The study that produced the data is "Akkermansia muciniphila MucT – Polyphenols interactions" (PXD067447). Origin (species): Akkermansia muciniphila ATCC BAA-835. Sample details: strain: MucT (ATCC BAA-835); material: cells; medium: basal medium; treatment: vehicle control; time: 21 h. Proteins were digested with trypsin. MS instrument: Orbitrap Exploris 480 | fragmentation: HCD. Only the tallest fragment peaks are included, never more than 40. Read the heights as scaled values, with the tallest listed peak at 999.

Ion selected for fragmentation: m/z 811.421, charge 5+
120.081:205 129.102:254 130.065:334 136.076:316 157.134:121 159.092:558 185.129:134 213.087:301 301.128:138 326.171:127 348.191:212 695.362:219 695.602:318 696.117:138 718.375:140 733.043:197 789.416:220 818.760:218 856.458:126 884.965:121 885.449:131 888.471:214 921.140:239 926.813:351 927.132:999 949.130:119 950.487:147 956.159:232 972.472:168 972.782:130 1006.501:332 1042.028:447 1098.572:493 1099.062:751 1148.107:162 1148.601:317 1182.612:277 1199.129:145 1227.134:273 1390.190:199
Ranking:
1. LAYVAEAAVNWSPDLGTVLANEEVEEWKSKGHRVER - good
Molecular formula: C180H278N50O57 | Backbone bonds with an ion: 12 of 35 | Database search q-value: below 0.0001 | Protein match: Leucine--tRNA ligase (leuS, B2UM29) | Position in protein: 186-221 | Species: Akkermansia muciniphila | Observed mass: 4052.069 Da
Fragment matches: {"136.076": "imm Y", "157.134": "a2", "159.092": "imm W", "185.129": "b2", "326.171": "internal PDL", "348.191": "b3", "718.375": "b7", "789.416": "b8", "884.965": "y14²⁺", "888.471": "b9", "926.813": "y24³⁺", "1006.501": "y16²⁺", "1042.028": "y17²⁺", "1098.572": "y18²⁺", "1148.107": "y19²⁺", "1148.601": "y19²⁺+i", "1227.134": "y21²⁺"}